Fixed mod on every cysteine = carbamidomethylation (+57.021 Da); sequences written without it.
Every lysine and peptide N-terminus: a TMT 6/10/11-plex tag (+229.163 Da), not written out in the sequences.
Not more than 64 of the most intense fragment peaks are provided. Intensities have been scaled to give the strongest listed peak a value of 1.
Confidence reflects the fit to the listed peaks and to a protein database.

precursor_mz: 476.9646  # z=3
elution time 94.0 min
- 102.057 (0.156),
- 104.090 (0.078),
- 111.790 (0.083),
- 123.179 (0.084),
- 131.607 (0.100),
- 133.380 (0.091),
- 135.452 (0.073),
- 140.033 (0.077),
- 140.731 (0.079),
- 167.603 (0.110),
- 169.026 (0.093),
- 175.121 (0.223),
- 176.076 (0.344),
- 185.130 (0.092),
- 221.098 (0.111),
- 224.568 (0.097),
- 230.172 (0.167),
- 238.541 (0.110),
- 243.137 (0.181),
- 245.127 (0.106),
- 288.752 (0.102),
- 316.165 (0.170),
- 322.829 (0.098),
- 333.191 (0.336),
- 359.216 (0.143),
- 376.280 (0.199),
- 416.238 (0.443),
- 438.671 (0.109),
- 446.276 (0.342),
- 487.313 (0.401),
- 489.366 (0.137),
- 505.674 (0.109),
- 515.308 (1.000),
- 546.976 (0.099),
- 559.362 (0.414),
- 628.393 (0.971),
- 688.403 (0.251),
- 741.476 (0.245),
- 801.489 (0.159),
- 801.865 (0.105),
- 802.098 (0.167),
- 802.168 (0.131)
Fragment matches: 175.121: y1, 333.191: y3, 446.276: y4, 559.362: y5, 688.403: y6, 801.489: y7, 359.216: b1, 416.238: b2, 515.308: b3, 628.393: b4, 741.476: b5, 245.127: y2-NH3, 316.165: y3-NH3, 487.313: a3, 185.130: LA internal, 243.137: IE internal, 102.057: immonium E, 230.172: whole tag
Sequence: EGVIIEILASR - very high
PTMs: only the fixed ones
Calculated mass: 1427.8551 Da
Precursor mass error: +11.8 ppm
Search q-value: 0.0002
From protein: Annexin A8 (Anxa8, O35640)
Residues: 113-123
Neutral mass: 1427.872 Da
Residues whose order the peaks leave open: A9-S10

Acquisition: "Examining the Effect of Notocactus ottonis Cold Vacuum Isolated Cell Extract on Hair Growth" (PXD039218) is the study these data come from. Conditions of this sample: organism: Mus musculus; material: skin; treatment: vehicle (propylene glycol, ethanol, water); time: 1 week; fraction: 4. The protease used was trypsin. Recorded with HCD fragmentation (instrument: Q Exactive).